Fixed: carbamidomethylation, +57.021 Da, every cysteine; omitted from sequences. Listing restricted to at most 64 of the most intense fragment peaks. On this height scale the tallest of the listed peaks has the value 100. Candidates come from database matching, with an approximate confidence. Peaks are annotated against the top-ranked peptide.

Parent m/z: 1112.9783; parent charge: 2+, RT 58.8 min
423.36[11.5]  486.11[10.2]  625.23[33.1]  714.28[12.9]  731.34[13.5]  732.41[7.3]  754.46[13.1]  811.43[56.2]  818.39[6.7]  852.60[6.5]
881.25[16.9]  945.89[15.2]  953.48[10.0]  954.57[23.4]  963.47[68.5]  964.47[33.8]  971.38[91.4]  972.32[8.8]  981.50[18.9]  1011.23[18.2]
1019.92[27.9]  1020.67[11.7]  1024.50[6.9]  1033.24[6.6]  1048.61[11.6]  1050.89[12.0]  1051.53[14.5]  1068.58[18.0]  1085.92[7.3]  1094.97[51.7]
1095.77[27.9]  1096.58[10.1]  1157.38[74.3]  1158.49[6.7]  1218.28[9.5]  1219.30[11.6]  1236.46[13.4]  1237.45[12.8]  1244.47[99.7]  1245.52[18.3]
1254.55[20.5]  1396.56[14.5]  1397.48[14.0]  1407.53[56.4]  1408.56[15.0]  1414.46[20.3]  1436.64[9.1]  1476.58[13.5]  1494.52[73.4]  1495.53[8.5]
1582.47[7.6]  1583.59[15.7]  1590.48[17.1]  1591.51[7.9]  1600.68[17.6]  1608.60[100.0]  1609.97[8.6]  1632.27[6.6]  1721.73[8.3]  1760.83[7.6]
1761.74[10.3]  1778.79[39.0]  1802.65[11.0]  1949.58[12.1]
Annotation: 423.36 y3, 625.23 y5, 754.46 y6, 811.43 y7, 971.38 y8, 1157.38 y9, 1244.47 y10, 1407.53 y11, 1494.52 y12, 1608.60 y13, 1721.73 y14, 1778.79 y15, 1019.92 y17++, 731.34 b7, 818.39 b8, 981.50 b9, 1068.58 b10, 1254.55 b11, 1414.46 b12, 1600.68 b14, 1802.65 b16, 1476.58 y12-H2O, 852.60 y14-H2O++, 1760.83 y15-H2O, 1761.74 y15-NH3, 954.57 y16-H2O++, 486.11 b5-H2O, 714.28 b7-NH3, 1051.53 b10-NH3, 1236.46 b11-H2O, 1396.56 b12-H2O, 1583.59 b14-NH3, 963.47 y16++ or b9-H2O, 732.41 b7 13C, 972.32 y8 13C, 1158.49 y9 13C, 1237.45 b11-H2O 13C, 1245.52 y10 13C, 1397.48 b12-H2O 13C, 1408.56 y11 13C, 1495.53 y12 13C
Match: ADLFGLNSYSWCGESDFEK
Estimated confidence: 0.99
Close rivals: none in contention
Theoretical neutral mass: 2223.9419 Da
Cleavages seen: 13 of 18
Precursor neutral mass: 2223.942 Da

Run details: Species sampled: Verticillium longisporum. The sample: strain: Vl43; material: culture supernatant (exoproteome); medium: simulated xylem medium; time: 4 days in test medium after 4 days pre-culture. The digesting enzyme was trypsin. Measured on LTQ Orbitrap Velos (CID). MS2 resolution: low (0.5 m/z tolerance).